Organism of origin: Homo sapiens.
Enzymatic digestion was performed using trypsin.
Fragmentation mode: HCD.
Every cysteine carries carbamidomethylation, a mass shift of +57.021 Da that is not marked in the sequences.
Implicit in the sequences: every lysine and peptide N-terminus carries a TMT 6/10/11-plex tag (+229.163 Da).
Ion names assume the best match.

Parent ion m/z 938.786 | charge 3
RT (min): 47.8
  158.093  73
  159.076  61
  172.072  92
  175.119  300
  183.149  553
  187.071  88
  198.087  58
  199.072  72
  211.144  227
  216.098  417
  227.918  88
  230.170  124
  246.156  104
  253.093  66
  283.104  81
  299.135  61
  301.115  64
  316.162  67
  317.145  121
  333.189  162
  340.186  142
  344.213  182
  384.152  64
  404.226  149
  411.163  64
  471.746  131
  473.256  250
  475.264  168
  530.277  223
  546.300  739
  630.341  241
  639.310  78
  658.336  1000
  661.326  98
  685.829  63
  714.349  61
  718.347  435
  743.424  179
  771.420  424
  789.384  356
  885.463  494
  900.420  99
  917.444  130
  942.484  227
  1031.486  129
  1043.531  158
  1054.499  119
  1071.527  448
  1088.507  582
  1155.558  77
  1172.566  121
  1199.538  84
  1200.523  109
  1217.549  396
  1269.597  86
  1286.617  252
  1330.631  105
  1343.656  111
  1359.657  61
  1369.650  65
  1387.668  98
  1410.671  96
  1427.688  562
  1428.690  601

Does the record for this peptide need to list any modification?
Negative.

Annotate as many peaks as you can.
y(1)-NH3 = 158.093, internal-AS = 159.076, internal-NG = 172.072, y(1) = 175.119, internal-PI-CO = 183.149, internal-EG = 187.071, internal-TN-H2O = 198.087, internal-PI = 211.144, internal-TN = 216.098, tag ion = 230.170, y(2) = 246.156, internal-NGE-H2O = 283.104, internal-TNT-H2O = 299.135, internal-NGE = 301.115, y(3)-NH3 = 316.162, internal-TNT = 317.145, y(3) = 333.189, internal-PIE = 340.186, b(1) = 344.213, y(4) = 404.226, b(2) = 473.256, y(5) = 475.264, b(3) = 530.277, y(6) = 546.300, a(4) = 630.341, internal-PIEGNQ = 639.310, b(4) = 658.336, y(7) = 661.326, y(15) 2+ = 714.349, y(8) = 718.347, a(5) = 743.424, b(5) = 771.420, y(9) = 789.384, b(6) = 885.463, y(10)-NH3 = 900.420, y(10) = 917.444, b(7) = 942.484, y(11) = 1031.486, a(8) = 1043.531, b(8)-NH3 = 1054.499, b(8) = 1071.527, y(12) = 1088.507, b(9)-NH3 = 1155.558, b(9) = 1172.566, y(13)-H2O = 1199.538, y(13)-NH3 = 1200.523, y(13) = 1217.549, b(10)-NH3 = 1269.597, b(10) = 1286.617, y(14) = 1330.631, b(11)-H2O = 1369.650, b(11) = 1387.668, y(15)-NH3 = 1410.671, y(15) = 1427.688, y(15) isotope = 1428.690

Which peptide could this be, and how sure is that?
NEGQLNGETNTPIEGNQAGDAAASAR (high, 99%)

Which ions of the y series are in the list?
y1, y2, y3, y4, y5, y6, y7, y8, y9, y10, y11, y12, y13, y14 and y15.

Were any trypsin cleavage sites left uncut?
Zero.